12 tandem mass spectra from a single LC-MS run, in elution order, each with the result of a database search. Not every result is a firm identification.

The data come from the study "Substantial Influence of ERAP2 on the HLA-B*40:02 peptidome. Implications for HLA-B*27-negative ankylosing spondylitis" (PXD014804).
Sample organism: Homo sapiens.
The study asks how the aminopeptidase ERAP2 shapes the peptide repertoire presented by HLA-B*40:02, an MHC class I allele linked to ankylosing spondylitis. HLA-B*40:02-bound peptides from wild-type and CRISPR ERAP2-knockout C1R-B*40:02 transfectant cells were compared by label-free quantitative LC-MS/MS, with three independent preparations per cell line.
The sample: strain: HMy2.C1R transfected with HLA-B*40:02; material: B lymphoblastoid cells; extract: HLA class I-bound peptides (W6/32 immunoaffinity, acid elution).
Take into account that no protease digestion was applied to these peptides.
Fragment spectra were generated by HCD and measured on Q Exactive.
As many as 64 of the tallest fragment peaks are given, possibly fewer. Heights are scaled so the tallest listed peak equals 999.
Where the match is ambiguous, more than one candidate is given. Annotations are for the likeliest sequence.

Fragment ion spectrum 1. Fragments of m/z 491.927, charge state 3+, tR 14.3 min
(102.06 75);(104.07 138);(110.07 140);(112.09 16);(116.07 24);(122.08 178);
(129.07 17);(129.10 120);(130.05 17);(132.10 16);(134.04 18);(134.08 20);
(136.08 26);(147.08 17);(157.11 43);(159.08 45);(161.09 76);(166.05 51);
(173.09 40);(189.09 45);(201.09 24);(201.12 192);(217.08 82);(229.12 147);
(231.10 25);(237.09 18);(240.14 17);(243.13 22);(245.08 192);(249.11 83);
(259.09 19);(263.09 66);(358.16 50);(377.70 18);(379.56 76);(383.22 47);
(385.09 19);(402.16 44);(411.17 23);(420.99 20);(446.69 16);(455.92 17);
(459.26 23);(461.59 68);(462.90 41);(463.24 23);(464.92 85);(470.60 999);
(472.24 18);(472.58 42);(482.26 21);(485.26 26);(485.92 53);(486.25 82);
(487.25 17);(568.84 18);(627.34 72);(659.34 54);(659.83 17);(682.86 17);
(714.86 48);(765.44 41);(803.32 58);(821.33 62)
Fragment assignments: none made
Likeliest peptide: unknown

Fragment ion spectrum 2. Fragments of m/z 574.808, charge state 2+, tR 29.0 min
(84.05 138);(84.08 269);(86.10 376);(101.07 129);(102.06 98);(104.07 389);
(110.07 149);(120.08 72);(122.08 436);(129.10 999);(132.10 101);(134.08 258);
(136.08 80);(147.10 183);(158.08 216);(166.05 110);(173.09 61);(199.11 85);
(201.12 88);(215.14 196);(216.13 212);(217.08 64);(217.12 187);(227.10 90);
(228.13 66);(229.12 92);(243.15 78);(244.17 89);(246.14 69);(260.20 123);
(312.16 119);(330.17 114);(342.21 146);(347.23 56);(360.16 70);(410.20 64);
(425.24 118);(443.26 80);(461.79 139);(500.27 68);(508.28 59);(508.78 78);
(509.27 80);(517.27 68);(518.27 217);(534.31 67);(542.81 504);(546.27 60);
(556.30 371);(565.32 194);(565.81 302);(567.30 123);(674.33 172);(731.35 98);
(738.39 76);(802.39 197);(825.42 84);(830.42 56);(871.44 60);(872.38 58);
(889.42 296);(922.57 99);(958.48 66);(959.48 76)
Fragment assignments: none made
Likeliest peptide: no reliable match

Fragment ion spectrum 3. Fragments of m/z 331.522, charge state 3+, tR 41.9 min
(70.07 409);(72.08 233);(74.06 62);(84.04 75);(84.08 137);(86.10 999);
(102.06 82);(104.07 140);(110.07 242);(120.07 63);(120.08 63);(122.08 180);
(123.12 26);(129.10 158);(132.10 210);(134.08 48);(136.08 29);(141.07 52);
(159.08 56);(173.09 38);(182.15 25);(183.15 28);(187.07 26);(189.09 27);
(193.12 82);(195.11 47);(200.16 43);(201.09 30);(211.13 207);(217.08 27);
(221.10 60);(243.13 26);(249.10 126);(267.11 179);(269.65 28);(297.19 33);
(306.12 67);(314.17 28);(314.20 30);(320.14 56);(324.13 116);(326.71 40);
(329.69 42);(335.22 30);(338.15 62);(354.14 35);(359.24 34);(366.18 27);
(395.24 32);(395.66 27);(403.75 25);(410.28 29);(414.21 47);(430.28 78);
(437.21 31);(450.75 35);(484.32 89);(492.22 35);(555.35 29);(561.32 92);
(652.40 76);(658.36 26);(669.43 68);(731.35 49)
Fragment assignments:
y1 132.10
y6 669.43
y6^2 335.22
y7^2 403.75
b2 187.07
b3 324.13
b5 492.22
y2-17 243.13
y5-17 555.35
y6-17 652.40
y6-17^2 326.71
y7-17^2 395.24
b3-18 306.12
a2 159.08
internal EH-18 249.10
internal EH 267.11
internal PAK 297.19
immonium P 70.07
immonium E-18 84.04
immonium K-17 84.08
immonium L/I 86.10
immonium E 102.06
immonium H 110.07
Likeliest peptide: GEHPAKLQL (fair, 80%)

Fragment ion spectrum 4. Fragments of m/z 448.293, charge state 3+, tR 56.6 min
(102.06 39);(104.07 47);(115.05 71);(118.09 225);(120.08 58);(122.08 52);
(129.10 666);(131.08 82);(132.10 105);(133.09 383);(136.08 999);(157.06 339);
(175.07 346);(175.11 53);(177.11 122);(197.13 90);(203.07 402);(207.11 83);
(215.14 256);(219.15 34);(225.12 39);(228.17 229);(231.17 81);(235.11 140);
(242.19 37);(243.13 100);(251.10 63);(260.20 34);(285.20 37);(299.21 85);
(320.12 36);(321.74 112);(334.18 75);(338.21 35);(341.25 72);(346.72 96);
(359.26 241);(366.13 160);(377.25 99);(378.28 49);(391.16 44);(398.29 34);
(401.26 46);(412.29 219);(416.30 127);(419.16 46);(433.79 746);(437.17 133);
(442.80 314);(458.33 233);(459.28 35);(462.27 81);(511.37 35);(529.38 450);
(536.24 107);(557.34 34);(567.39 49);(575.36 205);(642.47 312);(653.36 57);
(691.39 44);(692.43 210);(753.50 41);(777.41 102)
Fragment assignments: none made
Likeliest peptide: not identified
Some peaks fit a peptide that may have been co-isolated: SDYAVKIV (2+), giving y1 118.09, b2 203.07, y2 231.17, y3 359.26, b3 366.13, b4 437.17, y4 458.33, b5 536.24, y6 692.43, b7 777.41

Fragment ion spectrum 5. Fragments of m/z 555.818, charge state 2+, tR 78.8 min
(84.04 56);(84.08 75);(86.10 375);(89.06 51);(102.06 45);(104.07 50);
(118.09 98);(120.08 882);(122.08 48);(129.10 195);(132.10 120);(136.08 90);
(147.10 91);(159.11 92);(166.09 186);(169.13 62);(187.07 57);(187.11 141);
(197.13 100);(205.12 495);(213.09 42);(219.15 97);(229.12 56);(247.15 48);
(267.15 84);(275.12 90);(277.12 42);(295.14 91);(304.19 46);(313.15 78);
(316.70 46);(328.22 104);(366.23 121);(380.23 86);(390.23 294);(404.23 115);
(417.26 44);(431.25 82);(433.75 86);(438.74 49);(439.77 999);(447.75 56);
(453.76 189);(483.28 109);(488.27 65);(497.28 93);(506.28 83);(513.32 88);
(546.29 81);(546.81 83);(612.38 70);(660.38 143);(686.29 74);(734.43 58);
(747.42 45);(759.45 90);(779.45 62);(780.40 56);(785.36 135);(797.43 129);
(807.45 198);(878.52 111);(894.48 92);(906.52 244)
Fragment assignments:
y1 118.09
y2 205.12
y3 304.19
b4 513.32
b5 660.38
b6 807.45
b6^2 404.23
b7 906.52
b7^2 453.76
b8^2 497.28
y2-18 187.11
b8-18^2 488.27
a6 779.45
a7 878.52
immonium K-17 84.08
immonium L/I 86.10
immonium F 120.08
Likeliest peptide: RDKLFFVSV (good, 90%)

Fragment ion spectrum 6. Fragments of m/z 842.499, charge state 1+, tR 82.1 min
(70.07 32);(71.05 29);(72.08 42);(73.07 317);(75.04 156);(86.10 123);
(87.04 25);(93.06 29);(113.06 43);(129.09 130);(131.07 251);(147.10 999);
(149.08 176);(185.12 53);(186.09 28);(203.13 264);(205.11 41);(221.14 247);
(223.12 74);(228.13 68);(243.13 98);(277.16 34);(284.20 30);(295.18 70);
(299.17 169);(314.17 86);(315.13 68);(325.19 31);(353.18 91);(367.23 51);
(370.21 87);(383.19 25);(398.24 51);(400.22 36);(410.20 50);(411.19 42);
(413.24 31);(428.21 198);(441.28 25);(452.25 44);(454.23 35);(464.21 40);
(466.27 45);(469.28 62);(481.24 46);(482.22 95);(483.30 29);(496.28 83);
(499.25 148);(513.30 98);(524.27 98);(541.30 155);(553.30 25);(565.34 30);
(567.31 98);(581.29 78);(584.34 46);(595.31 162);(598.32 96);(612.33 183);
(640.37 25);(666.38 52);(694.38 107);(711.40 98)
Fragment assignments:
b2 243.13
b3 314.17
b4 428.21
b5 541.30
b6 640.37
b7 711.40
y3-18 284.20
b4-18 410.20
b4-17 411.19
b5-17 524.27
b7-17 694.38
a4 400.22
a5 513.30
immonium V 72.08
immonium L/I 86.10
Likeliest peptide: IEANIVAL (fair, 75%); else LEAVAGAVL (speculative, 10%)

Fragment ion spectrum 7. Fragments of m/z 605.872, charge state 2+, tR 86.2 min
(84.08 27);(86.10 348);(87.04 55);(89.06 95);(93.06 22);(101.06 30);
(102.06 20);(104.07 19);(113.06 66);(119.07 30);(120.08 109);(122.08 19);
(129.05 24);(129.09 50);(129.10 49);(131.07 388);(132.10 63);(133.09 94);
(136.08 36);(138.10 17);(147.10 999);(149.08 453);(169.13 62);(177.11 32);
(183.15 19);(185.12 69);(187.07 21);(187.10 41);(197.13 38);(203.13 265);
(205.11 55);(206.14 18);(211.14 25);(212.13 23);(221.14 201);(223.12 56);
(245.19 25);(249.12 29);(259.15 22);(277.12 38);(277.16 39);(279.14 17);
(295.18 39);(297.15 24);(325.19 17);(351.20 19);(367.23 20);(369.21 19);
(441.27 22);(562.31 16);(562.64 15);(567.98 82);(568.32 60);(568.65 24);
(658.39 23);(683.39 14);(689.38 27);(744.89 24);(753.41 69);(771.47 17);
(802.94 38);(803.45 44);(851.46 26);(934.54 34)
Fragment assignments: none made
Likeliest peptide: unknown

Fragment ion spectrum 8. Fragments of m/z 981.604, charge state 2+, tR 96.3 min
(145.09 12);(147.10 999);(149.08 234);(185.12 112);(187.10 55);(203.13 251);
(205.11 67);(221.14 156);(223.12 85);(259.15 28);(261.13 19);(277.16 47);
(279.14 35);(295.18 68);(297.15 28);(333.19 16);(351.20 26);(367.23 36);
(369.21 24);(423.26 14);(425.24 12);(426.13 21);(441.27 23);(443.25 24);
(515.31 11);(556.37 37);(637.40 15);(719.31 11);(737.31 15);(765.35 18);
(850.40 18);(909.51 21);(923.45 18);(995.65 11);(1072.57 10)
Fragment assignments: none made
Likeliest peptide: unknown

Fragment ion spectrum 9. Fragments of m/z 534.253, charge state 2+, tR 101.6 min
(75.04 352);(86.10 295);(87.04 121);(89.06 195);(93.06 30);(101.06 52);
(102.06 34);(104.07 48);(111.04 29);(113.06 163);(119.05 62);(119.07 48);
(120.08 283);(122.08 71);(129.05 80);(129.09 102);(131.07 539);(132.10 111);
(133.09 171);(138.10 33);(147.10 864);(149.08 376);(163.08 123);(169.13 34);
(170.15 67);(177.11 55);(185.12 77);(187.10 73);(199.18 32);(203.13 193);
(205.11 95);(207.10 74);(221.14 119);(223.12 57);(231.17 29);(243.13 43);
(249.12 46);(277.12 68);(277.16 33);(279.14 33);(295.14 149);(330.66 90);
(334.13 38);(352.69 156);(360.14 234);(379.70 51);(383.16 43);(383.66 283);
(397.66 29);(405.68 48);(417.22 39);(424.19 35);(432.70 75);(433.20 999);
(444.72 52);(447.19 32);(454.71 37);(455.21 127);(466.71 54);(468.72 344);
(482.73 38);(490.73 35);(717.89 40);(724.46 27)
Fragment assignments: none made
Likeliest peptide: unknown

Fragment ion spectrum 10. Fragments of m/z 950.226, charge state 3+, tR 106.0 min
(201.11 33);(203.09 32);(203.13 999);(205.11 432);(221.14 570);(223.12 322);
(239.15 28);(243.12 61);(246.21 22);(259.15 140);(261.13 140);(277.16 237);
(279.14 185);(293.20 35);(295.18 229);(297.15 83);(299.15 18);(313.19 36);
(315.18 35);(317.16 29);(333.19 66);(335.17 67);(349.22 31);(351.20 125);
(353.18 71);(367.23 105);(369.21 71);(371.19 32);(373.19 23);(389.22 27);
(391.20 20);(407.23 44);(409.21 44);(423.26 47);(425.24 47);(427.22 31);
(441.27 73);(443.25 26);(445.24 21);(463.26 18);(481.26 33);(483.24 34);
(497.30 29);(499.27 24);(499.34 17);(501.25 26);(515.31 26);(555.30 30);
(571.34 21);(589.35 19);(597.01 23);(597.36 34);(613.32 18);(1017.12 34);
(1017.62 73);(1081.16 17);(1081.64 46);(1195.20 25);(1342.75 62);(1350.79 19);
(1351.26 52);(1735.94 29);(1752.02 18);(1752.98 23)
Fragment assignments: none made
Likeliest peptide: none found

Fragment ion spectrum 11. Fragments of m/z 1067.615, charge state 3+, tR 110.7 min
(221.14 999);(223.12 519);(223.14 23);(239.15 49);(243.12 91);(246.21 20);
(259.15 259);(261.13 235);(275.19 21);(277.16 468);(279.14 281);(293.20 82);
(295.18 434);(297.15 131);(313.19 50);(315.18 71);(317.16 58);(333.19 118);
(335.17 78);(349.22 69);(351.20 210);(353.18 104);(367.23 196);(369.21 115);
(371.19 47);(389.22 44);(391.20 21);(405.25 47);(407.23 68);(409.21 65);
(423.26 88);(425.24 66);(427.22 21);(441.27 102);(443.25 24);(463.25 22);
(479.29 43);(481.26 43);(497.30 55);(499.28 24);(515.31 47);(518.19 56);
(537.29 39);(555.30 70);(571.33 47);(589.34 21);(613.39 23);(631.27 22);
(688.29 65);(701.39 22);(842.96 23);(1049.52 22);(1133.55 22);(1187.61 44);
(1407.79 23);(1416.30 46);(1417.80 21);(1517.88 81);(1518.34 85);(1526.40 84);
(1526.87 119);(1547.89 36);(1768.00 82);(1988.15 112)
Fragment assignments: none made
Likeliest peptide: no peptide assigned

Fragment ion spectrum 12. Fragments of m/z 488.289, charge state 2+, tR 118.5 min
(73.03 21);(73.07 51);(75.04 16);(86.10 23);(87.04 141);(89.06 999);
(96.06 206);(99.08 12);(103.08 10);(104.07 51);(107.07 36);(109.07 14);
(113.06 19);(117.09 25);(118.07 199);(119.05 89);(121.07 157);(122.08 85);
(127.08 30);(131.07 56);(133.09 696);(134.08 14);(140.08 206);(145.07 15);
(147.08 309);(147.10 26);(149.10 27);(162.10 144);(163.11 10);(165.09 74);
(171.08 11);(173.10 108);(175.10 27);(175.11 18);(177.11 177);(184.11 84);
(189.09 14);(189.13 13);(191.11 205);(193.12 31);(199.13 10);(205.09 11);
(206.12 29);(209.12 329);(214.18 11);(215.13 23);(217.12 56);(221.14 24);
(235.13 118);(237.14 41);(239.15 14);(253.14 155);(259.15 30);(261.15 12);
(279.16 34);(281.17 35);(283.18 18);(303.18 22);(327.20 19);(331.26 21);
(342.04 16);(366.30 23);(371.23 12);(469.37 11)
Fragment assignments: none made
Likeliest peptide: unknown